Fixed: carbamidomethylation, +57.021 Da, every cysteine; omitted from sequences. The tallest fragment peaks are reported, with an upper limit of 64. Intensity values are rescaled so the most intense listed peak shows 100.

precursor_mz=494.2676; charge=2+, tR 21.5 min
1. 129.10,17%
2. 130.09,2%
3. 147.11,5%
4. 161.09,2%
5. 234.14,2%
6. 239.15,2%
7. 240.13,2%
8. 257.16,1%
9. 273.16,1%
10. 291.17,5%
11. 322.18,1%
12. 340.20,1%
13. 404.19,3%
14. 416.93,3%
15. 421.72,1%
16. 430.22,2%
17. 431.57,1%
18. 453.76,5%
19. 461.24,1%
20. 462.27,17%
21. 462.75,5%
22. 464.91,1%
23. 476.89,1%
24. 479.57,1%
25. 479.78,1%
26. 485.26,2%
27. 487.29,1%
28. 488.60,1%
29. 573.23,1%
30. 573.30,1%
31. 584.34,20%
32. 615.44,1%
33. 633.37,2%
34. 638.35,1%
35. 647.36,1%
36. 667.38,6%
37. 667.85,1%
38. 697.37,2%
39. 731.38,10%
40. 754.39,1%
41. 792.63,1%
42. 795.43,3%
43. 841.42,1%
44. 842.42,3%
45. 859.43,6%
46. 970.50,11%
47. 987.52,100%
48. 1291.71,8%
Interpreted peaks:
- 147.11: y1
- 234.14: y2
- 291.17: y3
- 487.29: y5
- 584.34: y6
- 731.38: y7
- 859.43: y8
- 430.22: y8^2
- 257.16: b2
- 404.19: b3
- 697.37: b6
- 754.39: b7
- 841.42: b8
- 129.10: y1-18
- 130.09: y1-17
- 273.16: y3-18
- 667.38: y7-64
- 795.43: y8-64
- 842.42: y8-17
- 239.15: b2-18
- 240.13: b2-17
- 340.20: b3-64
- 633.37: b6-64
- 462.27: prec-64^2
- 485.26: prec-18^2
- 987.52: prec
Leading candidate: KQM[+15.9949]PPVGSK
Confidence in the match: very high, 99%
Chemical formula: C42H74N12O13S | Theoretical neutral mass: 986.5219 Da | Precursor error: -1.3 ppm | Intensity explained: 81%

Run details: The biological material was derived from Homo sapiens. Sample conditions: strain: Jurkat; material: cells; health: T-cell acute lymphoblastic leukemia; treatment: lysis with sodium deoxycholate; dose: 0.25% (w/v); extract: HLA class I immunoprecipitation (W6/32); fraction: pooled even fractions. Take into account that no protease digestion was applied to these peptides. Run on Orbitrap Fusion Lumos.